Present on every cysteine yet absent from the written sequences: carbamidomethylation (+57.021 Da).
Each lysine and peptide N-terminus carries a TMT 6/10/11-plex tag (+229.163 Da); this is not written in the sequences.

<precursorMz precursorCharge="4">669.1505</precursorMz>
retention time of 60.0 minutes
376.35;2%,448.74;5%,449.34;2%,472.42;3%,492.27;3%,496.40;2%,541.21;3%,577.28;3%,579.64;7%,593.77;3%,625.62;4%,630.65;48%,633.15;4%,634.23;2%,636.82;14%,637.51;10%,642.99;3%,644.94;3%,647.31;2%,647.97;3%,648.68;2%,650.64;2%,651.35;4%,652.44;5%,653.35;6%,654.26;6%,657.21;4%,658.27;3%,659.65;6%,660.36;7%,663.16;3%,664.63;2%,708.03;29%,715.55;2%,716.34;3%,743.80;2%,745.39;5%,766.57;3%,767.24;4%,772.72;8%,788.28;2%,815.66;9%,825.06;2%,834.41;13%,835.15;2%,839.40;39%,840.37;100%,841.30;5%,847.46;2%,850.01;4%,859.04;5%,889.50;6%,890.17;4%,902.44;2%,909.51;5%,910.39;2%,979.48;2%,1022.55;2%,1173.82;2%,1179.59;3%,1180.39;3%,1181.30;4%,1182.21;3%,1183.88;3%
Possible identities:
1. EKPKEDAYEYKK: very strong
Precursor error: -1.3 ppm
Intensity explained: 20%
Cleavages seen: 4 of 11
Protein's organism: Homo sapiens
Residues whose order the peaks leave open: K2-D6, A7-E9, Y10-K11
Matched peaks: 376.35 -> y1 | 630.65 -> y6^2 | 772.72 -> y11^3 | 708.03 -> b6^2 | 889.50 -> b9^2

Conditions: Origin (species): Homo sapiens. The protease here was trypsin. MS/MS on Orbitrap Fusion Lumos, fragmentation by CID. MS2 resolution: low (0.5 m/z tolerance).